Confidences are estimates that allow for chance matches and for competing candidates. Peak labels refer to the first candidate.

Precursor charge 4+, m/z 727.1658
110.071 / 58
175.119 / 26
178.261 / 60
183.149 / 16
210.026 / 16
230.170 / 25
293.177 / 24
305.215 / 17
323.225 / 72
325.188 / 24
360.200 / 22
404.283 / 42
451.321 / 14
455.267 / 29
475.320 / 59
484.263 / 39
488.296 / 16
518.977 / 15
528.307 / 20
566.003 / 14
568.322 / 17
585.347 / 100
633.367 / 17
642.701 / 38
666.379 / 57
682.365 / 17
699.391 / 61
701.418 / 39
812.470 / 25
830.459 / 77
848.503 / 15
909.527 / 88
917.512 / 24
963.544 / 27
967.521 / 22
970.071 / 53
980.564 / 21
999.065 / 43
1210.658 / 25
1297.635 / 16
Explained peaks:
175.119 y1 +R
360.200 y3 +AN
970.071 y15++
404.283 b1 +[+304.2071]-V
475.320 b2 +A
701.418 b4 +PE
830.459 b5 +E
967.521 b6 +H
484.263 b6++
325.188 int PLN
110.071 H immonium
305.215 intact tag
First choice: [+304.2071]-VAPEEHPTLLTEAPLNPK[+304.2071]ANR - 90%
Modified residues: a TMTpro tag on the N-terminus and a TMTpro tag on K18; Precursor mass error: +0.8 ppm; Explained intensity: 34%

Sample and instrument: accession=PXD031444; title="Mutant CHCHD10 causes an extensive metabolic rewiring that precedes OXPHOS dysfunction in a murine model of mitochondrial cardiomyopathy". Species sampled: Mus musculus. The sample: material: heart. Peptides were generated by digestion with trypsin. MS instrument: Orbitrap Fusion Lumos | fragmentation: HCD.